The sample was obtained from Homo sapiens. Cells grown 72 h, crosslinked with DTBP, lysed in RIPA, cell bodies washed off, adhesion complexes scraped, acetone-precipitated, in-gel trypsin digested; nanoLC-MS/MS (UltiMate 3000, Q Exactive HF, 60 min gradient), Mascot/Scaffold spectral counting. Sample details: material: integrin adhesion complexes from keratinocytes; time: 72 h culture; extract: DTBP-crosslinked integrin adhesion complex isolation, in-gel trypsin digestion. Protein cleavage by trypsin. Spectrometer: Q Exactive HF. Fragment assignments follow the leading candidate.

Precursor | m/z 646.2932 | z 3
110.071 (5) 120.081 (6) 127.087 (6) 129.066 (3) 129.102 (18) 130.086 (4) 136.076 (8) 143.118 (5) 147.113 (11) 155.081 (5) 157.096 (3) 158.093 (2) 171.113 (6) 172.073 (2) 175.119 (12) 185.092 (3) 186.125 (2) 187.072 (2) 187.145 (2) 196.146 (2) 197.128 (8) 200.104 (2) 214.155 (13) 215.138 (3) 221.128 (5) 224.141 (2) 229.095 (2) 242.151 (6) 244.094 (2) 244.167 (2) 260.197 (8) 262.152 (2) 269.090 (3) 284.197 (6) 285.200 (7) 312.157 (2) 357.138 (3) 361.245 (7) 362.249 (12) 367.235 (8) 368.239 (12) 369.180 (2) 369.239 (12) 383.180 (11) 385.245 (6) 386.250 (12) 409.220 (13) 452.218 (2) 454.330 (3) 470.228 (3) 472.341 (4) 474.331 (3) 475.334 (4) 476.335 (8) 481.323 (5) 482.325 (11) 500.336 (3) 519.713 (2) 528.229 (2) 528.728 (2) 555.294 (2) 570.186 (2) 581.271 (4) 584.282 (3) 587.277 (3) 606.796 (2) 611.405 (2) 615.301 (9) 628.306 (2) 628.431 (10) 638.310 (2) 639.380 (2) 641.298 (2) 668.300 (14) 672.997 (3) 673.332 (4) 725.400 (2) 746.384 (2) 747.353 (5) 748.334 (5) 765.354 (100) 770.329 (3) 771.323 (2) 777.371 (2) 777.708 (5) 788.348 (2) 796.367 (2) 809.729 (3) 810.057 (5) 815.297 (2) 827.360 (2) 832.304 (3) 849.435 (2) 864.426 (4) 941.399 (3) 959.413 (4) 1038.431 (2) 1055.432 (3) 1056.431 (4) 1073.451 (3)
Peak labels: y1 +R (175.12); y2 +S (262.15); y3 +F (409.22); y5 +GD (581.27); y6 +S (668.30); y7 +P (765.35); y7²⁺ (383.18); y8 +V (864.43); b2 +QI (242.15); b8 (788.35); b10 +GN (959.41); b11 +N (1073.45); y1-NH3 (158.09); y7-H2O (747.35); y7-NH3 (748.33); b2-H2O (224.14); b3-NH3 (312.16); b4-NH3 (369.18); b5-NH3 (470.23); b7-H2O (641.30); b8-H2O (770.33); b8-NH3 (771.32); b9-H2O (827.36); b10-H2O (941.40); b11-H2O (1055.43); b11-NH3 (1056.43); a2 (214.16); PS-CO internal (157.10); GN internal (172.07); PS internal (185.09); GE internal (187.07); VP internal (197.13); NN internal (229.10); GEG internal (244.09); PSGD internal (357.14); immonium F (120.08)
Ranked matches:
#1 QISGTDGEGNNVPSGDFSR: 99%
Modified residues: none
Theoretical neutral mass: 1935.8559 Da
Share of listed intensity explained: 46%
Bonds covered: 10 of 18
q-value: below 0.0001
Organism: Homo sapiens
Neutral mass: 1935.858 Da